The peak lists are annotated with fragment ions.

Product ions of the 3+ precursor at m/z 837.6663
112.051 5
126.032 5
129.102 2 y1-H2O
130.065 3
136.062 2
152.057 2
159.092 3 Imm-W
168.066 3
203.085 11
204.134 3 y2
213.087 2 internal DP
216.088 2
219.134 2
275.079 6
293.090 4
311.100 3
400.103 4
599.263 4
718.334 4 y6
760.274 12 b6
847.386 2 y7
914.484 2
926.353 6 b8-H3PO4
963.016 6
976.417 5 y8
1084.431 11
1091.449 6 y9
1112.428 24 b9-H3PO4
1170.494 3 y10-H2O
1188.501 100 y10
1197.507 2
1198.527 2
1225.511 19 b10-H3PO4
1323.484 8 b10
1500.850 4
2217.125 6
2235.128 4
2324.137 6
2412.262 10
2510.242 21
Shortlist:
1. EREDDDPS(ph)WIPDEEEQQEGK (confidence 0.90)
Modified residues: phosphorylation on S8
Molecular formula: C100H148N27O47P
Monoisotopic mass: 2509.9759 Da
Precursor error: +0.5 ppm
Intensity explained: 61%
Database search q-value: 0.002
Protein match: Endonuclease/exonuclease/phosphatase family domain-containing protein 1 (A0A913XVN5)
Residues: 138-157
Neutral mass: 2509.977 Da
Order not shown by the fragments: E1-D6, P7-I10, E15-E18, G19-K20

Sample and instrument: Sample origin: Exaiptasia diaphana. Sample conditions: material: whole anemones; extract: TiO2 phosphopeptide enrichment after high pH fractionation. The digestion used trypsin. Note that fragments of known charge are reported as if singly charged.